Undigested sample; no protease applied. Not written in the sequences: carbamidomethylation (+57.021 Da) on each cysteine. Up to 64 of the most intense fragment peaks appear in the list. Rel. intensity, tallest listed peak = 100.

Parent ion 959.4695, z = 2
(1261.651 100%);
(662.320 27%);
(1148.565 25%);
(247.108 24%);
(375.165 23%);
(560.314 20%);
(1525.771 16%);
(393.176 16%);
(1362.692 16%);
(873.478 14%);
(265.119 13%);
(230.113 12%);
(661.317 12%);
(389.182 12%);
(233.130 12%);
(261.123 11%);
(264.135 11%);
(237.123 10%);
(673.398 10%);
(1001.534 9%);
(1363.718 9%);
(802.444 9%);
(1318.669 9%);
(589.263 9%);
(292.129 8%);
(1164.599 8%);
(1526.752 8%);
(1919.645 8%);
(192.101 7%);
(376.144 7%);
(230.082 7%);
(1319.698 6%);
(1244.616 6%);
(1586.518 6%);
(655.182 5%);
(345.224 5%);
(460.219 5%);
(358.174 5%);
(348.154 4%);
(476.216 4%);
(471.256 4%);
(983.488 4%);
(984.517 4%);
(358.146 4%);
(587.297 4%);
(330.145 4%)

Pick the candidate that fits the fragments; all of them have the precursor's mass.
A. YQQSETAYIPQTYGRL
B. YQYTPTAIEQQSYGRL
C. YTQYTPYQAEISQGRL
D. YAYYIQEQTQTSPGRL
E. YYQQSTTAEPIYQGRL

YTQYTPYQAEISQGRL, labeled C. Counting the matched b and y ions gives 2 for A, 4 for B, 12 for C, 2 for D and 1 for E.

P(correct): 99%
Annotation:
345.224,y3
560.314,y5
673.398,y6
802.444,y7
873.478,y8
1001.534,y9
1164.599,y10
1261.651,y11
1362.692,y12
1525.771,y13
265.119,b2
393.176,b3
984.517,y9-17
1244.616,y11-17
247.108,b2-18
375.165,b3-18
237.123,a2
230.113,TQ internal
233.130,PY-28 internal
261.123,PY internal
264.135,QY-28 internal
292.129,QY internal
389.182,PYQ internal
460.219,PYQA internal
589.263,PYQAE internal